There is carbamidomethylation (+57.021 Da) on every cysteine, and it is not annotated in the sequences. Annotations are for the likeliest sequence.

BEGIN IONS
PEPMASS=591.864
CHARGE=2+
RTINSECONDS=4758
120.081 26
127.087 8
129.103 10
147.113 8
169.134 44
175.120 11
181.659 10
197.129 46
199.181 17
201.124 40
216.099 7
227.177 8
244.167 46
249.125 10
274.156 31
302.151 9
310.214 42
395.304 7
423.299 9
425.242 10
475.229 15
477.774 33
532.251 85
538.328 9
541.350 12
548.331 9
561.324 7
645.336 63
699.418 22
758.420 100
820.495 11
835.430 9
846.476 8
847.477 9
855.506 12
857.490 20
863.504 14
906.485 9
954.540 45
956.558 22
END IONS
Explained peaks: 175.12 [y(1) +R], 541.35 [y(5)], 699.42 [y(7) +GT], 855.51 [y(9) +GV], 956.56 [y(10) +T], 227.18 [b(2) +LL], 310.21 [b(3)-H2O], 199.18 [a(2)]
Ranking:
1. LLTGVGTPLVGR	0.90
Calculated monoisotopic mass: 1181.7132 Da
Share of listed intensity explained: 16%
Bond coverage: 5 of 11
Protein: Probable adenylyltransferase/sulfurtransferase MoeZ (moeB2, L7N674)
Neutral mass: 1181.713 Da
Order not fixed by the main ion series: G4-V5, G6-T7, P8-G11
Further peaks fit a co-eluting peptide: DIPVLIGGGGER, charge 2, m/z 591.83; its peaks: 425.24 [b(4)], 475.23 [y(5)], 532.25 [y(6)], 538.33 [b(5)], 645.34 [y(7)], 758.42 [y(8)], 857.49 [y(9)], 954.54 [y(10)]

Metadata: The sample under study is from Mycobacterium tuberculosis H37Rv. Enzymatic digestion was performed using trypsin. Acquisition was done on Orbitrap Eclipse.